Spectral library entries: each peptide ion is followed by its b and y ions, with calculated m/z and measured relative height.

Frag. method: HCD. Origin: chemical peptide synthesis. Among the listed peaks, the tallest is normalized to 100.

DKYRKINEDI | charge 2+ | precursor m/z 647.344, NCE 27
(581.796,100.0) b9(2+)
(589.830,46.0) y9(2+)
(524.283,39.0) b8(2+)
(804.473,13.0) b6
(1050.558,9.0) y8
(490.214,6.0) y4
(691.389,6.0) b5
(459.761,5.0) b7(2+)
(918.516,5.0) b7
(525.783,4.0) y8(2+)
(132.102,3.0) y1
(244.129,3.0) b2
(247.129,3.0) y2
(376.171,3.0) y3
(563.294,3.0) b4
(887.495,3.0) y7
(407.193,2.0) b3
(731.393,2.0) y6
(1047.558,1.0) b8
(1162.585,1.0) b9

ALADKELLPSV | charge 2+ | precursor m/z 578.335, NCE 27
(302.171,100.0) y3
(854.498,86.0) b8
(741.414,26.0) b7
(971.541,16.0) y9
(185.128,14.0) b2
(415.255,9.0) y4
(205.118,7.0) y2
(628.330,7.0) b6
(900.504,4.0) y8
(118.086,3.0) y1
(499.287,3.0) b5
(1038.583,3.0) b10
(256.166,2.0) b3
(371.193,2.0) b4
(476.279,2.0) b9(2+)
(785.477,2.0) y7
(427.753,1.0) b8(2+)

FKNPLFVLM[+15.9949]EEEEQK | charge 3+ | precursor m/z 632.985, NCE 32
(846.487,100.0) b7
(747.419,87.0) b6
(938.377,75.0) y7
(791.342,64.0) y6
(1051.461,34.0) y8
(662.299,29.0) y5
(390.214,28.0) b3
(147.113,25.0) y1
(875.440,22.0) y14(2+)
(600.350,21.0) b5
(533.257,20.0) y4
(275.171,17.0) y2
(469.692,15.0) y7(2+)
(959.571,11.0) b8
(404.214,10.0) y3
(526.234,10.0) y8(2+)
(423.747,9.0) b7(2+)
(244.137,5.0) b4(2+)

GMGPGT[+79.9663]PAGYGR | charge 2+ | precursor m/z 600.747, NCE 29
(620.315,100.0) y6
(478.205,43.0) y9(2+)
(506.716,41.0) y10(2+)
(452.225,14.0) y4
(523.262,13.0) y5
(858.351,8.0) y8
(1012.425,8.0) y10
(400.165,6.0) b5
(175.119,4.0) y1
(232.140,4.0) y2
(246.091,4.0) b3
(189.069,3.0) b2

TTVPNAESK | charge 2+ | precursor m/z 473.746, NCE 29
(645.320,100.0) y6
(744.389,24.0) y7
(203.103,18.0) b2
(323.164,16.0) y6(2+)
(147.113,11.0) y1
(372.698,8.0) y7(2+)
(434.225,4.0) y4
(234.145,3.0) y2
(845.436,3.0) y8

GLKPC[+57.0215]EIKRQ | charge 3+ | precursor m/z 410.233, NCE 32
(465.745,100.0) y7(2+)
(431.272,44.0) y3
(833.430,44.0) y6
(544.357,39.0) y4
(529.792,38.0) y8(2+)
(673.399,30.0) y5
(930.483,28.0) y7
(417.219,18.0) y6(2+)
(303.178,15.0) y2
(147.076,13.0) y1
(272.682,11.0) y4(2+)
(171.113,6.0) b2
(685.334,4.0) b6

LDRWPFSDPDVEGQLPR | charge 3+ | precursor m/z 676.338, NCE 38
(570.336,100.0) y5
(699.378,95.0) y6
(1017.479,69.0) b8
(798.447,54.0) y7
(913.474,43.0) y8
(272.172,39.0) y2
(385.219,35.0) b3
(1010.527,32.0) y9
(1229.559,22.0) b10
(175.119,16.0) y1
(815.420,13.0) b6
(229.118,11.0) b2
(334.679,11.0) b5(2+)
(513.314,9.0) y4
(505.767,8.0) y9(2+)
(902.452,8.0) b7
(286.153,3.0) b4(2+)
(509.243,3.0) b8(2+)
(668.352,3.0) b5
(408.214,2.0) b6(2+)
(615.283,1.0) b10(2+)
(1212.585,1.0) y11

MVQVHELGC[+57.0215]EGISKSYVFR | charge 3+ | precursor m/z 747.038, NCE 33
(886.478,100.0) y7
(891.436,90.0) y15(2+)
(671.351,82.0) y5
(359.175,69.0) b3
(822.906,33.0) y14(2+)
(799.446,31.0) y6
(1056.584,31.0) y9
(231.116,30.0) b2
(758.385,27.0) y13(2+)
(940.970,26.0) y16(2+)
(175.119,25.0) y1
(528.795,23.0) y9(2+)
(584.319,21.0) y4
(1240.545,21.0) b11
(724.345,18.0) b6
(595.302,17.0) b5
(701.843,16.0) y12(2+)
(443.743,14.0) y7(2+)
(1004.999,14.0) y17(2+)
(1185.626,13.0) y10
(837.429,12.0) b7
(1402.678,12.0) y12
(1515.762,11.0) y13
(322.187,10.0) y2
(421.256,10.0) y3
(894.450,10.0) b8
(999.562,10.0) y8
(1054.481,10.0) b9
(458.243,9.0) b4
(673.332,9.0) y11(2+)
(1353.629,7.0) b12
(400.227,4.0) y6(2+)
(592.265,3.0) b10(2+)
(1183.523,3.0) b10
(1345.657,3.0) y11
(1644.805,3.0) y14
(500.285,2.0) y8(2+)
(828.398,2.0) b15(2+)

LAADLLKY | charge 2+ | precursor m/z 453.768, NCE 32
(310.176,100.0) y2
(185.128,90.0) b2
(371.193,61.0) b4
(722.408,59.0) y6
(793.445,55.0) y7
(484.277,30.0) b5
(182.081,27.0) y1
(423.260,21.0) y3
(536.344,19.0) y4
(651.371,18.0) y5
(256.166,5.0) b3

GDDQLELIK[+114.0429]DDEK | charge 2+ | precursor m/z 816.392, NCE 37
(748.347,100.0) y5
(861.431,65.0) y6
(1103.558,64.0) y8
(506.209,60.0) y4
(974.515,53.0) y7
(288.083,48.0) b3
(147.113,34.0) y1
(1216.642,28.0) y9
(391.182,27.0) y3
(173.056,26.0) b2
(276.155,26.0) y2
(416.141,22.0) b4
(529.225,14.0) b5

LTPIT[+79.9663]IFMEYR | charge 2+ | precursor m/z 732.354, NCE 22
(625.288,100.0) y9(2+)
(745.334,11.0) y5
(1249.569,7.0) y9
(215.139,4.0) b2
(675.812,4.0) y10(2+)
(338.182,3.0) y2
(598.265,3.0) y4
(1039.432,2.0) y7
(175.119,1.0) y1
(425.276,1.0) b4
(467.225,1.0) y3
(719.374,1.0) b6
(858.418,1.0) y6